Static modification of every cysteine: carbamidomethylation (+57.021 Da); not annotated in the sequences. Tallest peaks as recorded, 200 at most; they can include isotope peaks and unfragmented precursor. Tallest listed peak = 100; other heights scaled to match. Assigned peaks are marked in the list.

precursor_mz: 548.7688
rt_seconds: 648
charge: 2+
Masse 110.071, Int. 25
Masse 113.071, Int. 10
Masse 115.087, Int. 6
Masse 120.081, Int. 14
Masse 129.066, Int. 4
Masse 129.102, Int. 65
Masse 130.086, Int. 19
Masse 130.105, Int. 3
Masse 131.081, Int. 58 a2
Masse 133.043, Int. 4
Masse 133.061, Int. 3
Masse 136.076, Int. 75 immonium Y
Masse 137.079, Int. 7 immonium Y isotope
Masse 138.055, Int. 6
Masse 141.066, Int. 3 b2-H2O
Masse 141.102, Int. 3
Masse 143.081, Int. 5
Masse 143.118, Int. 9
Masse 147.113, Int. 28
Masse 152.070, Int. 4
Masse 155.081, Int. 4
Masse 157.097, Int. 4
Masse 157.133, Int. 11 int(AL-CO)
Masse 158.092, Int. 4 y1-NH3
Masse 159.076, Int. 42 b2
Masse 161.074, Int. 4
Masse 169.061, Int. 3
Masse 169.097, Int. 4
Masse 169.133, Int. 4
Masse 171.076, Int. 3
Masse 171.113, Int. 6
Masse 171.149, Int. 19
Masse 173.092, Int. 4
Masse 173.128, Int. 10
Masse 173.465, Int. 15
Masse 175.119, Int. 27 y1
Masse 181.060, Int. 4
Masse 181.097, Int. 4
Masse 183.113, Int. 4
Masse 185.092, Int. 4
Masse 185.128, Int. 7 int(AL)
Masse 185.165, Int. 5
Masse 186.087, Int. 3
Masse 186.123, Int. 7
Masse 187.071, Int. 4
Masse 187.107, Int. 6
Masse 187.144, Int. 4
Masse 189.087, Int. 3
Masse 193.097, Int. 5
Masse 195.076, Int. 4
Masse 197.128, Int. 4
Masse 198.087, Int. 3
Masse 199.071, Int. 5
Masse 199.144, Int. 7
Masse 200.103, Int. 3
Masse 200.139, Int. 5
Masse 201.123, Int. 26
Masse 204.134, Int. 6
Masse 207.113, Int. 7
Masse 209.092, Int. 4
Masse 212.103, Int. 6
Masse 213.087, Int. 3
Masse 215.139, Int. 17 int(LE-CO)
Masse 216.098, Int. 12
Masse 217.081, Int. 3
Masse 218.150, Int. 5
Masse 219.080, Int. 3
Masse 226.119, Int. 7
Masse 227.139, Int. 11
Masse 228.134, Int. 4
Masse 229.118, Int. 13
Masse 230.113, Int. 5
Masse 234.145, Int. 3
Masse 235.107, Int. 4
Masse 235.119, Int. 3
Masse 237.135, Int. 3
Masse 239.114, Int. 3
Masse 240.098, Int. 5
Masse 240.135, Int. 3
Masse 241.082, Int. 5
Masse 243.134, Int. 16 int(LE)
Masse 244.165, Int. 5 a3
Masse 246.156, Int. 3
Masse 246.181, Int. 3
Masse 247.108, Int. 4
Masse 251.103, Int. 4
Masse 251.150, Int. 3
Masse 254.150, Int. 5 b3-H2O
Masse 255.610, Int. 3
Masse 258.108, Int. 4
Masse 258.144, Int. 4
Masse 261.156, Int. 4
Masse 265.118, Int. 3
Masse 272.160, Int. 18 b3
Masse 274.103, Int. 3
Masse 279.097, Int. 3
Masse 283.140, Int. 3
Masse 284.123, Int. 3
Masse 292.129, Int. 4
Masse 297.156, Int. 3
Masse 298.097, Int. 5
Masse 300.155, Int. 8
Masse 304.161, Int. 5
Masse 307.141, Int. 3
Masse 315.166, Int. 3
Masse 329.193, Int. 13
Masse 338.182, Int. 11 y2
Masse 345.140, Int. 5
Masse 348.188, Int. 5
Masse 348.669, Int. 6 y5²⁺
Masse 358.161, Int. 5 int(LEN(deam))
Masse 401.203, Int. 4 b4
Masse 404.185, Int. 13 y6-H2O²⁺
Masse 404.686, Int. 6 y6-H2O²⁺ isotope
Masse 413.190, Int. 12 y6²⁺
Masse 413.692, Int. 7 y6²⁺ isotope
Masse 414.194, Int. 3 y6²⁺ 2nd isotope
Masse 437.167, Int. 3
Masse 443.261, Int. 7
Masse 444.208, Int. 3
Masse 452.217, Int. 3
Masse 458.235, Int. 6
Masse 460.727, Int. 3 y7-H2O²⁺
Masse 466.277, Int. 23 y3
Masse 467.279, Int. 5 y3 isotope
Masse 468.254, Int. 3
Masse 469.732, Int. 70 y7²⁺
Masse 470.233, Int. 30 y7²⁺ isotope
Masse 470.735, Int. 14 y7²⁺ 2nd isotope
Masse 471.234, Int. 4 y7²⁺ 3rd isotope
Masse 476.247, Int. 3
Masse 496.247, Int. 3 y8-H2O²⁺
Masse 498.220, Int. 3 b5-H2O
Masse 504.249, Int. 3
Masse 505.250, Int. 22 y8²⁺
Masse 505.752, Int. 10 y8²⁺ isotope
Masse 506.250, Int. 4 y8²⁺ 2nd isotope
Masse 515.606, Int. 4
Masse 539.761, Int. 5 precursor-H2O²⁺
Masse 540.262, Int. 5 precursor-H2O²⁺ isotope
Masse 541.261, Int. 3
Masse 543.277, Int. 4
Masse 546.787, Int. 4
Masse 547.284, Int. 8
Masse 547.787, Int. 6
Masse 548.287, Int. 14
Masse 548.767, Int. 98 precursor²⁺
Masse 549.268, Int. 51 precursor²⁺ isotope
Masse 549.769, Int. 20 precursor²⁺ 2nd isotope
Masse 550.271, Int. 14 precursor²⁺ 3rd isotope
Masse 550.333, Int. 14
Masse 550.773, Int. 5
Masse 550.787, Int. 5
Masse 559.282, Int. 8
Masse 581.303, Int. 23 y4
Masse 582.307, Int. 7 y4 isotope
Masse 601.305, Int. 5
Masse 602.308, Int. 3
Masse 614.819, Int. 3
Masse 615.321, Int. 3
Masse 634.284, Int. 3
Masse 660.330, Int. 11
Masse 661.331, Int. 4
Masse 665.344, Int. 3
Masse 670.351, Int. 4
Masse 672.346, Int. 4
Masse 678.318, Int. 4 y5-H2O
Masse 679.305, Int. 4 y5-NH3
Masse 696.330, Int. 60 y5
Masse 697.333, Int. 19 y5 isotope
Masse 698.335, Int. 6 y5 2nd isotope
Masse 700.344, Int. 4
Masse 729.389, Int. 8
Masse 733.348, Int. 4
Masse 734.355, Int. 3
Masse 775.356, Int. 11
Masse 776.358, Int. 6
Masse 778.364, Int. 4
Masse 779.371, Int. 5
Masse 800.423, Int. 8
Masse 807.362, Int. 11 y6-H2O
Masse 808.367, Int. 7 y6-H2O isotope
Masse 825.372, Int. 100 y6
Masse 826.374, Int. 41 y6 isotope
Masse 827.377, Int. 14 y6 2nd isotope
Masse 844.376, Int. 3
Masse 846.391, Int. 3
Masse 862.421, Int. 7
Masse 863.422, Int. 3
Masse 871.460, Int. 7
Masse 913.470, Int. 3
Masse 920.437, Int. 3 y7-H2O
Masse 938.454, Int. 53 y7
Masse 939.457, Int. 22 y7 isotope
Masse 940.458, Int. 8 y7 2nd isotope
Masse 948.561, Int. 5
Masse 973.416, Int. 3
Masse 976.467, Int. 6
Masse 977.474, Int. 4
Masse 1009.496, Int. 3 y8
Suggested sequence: SALEN(deam)DKYR
Estimated probability: 99%
PTMs: deamidation on N5
Chemical formula: C46H73N13O18
Mass error: +3.1 ppm
Explained intensity: 57%
Bonds covered: 8 of 8
Precursor neutral mass: 1095.523 Da
Residues whose order the peaks leave open: none

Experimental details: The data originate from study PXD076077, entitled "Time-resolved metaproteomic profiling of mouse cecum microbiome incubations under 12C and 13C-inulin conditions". Cleavage enzyme: trypsin. Mass spectrometer Orbitrap Fusion, fragmentation HCD.